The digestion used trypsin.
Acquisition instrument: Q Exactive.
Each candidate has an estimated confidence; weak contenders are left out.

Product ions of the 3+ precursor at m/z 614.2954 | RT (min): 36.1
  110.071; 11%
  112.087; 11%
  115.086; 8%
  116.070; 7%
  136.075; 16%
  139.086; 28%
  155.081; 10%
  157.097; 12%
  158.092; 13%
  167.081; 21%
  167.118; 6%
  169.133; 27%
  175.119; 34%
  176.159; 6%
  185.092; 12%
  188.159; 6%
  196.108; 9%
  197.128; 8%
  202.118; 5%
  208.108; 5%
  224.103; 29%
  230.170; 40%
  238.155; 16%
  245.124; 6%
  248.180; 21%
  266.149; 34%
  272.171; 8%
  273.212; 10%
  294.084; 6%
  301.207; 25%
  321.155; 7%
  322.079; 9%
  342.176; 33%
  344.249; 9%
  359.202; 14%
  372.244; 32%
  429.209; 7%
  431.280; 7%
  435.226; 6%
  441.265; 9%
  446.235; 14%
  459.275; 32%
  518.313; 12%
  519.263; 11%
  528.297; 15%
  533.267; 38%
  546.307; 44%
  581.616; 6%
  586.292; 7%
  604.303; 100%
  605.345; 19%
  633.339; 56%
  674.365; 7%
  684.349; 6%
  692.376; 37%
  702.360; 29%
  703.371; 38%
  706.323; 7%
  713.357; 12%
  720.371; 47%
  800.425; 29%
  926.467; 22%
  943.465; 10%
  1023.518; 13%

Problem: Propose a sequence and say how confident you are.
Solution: [TMT6plex]-AASSSSPGS[Phospho]PVASSPSR
P(correct): 0.99
Next best: none found

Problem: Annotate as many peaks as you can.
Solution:
imm R-NH3	112.087
int. PG	155.081
int. SP-CO	157.097
y1-NH3	158.092
int. SP-H2O	167.081
int. PV-CO	169.133
y1	175.119
int. SP	185.092
int. PV	197.128
tag ion	230.170
y2-NH3	245.124
a1	273.212
b1	301.207
int. PGS[Phospho]	322.079
y3-NH3	342.176
a2	344.249
y3	359.202
b2	372.244
y4-NH3	429.209
a3	431.280
y9-H3PO4++	435.226
b3-H2O	441.265
y4	446.235
b3	459.275
a4	518.313
b4-H2O	528.297
y5	533.267
b4	546.307
y6-H2O	586.292
y6	604.303
a5	605.345
b5	633.339
a6	692.376
b6-H2O	702.360
y7	703.371
b6	720.371
y8	800.425
y10-H3PO4	926.467
b9-H3PO4	943.465
y11-H3PO4	1023.518

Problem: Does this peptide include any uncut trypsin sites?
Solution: None.

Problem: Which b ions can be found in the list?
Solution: b1, b2, b3, b4, b5 and b6.

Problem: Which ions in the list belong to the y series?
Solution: y1, y3, y4, y5, y6, y7 and y8.